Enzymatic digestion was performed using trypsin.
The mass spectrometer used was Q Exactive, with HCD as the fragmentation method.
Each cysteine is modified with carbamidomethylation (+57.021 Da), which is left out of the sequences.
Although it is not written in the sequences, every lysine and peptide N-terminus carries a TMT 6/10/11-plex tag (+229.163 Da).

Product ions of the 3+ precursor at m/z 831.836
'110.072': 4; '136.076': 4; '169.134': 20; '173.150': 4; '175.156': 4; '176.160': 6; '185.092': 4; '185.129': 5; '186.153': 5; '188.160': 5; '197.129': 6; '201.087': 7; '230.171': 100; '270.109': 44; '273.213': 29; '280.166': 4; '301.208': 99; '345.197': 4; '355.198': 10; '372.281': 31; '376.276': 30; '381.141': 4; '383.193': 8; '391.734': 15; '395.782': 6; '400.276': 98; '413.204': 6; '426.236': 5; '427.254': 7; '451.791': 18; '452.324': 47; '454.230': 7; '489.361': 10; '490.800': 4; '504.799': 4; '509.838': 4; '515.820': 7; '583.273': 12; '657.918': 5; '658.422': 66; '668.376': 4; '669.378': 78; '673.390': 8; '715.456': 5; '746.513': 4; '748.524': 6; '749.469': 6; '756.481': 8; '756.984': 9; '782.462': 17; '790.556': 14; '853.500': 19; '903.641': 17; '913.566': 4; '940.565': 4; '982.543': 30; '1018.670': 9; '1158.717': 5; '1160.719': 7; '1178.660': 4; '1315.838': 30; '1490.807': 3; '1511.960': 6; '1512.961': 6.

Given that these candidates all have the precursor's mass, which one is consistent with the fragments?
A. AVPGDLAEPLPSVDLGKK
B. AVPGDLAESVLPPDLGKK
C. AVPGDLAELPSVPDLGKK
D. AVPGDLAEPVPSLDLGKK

Answer: D
The b and y ion matches total 15 for A, 15 for B, 15 for C and 18 for D.

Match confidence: very high
Peak labels:
169.134 internal VP-CO
185.092 internal PS
185.129 internal LA
197.129 internal VP
201.087 internal AE
230.171 tag ion
270.109 internal PGD
273.213 a1
301.208 b1
372.281 a2
376.276 y1
383.193 internal PGDL
395.782 y3++
400.276 b2
413.204 internal PSLD
452.324 y4++
454.230 internal PGDLA
509.838 y5++
583.273 internal PGDLAE
658.422 y8++
669.378 b5
756.481 y10++
756.984 y10++ M+1
782.462 b6
790.556 y3
853.500 b7
903.641 y4
982.543 b8
1018.670 y5
1178.660 b10
1315.838 y8
1511.960 y10
1512.961 y10 M+1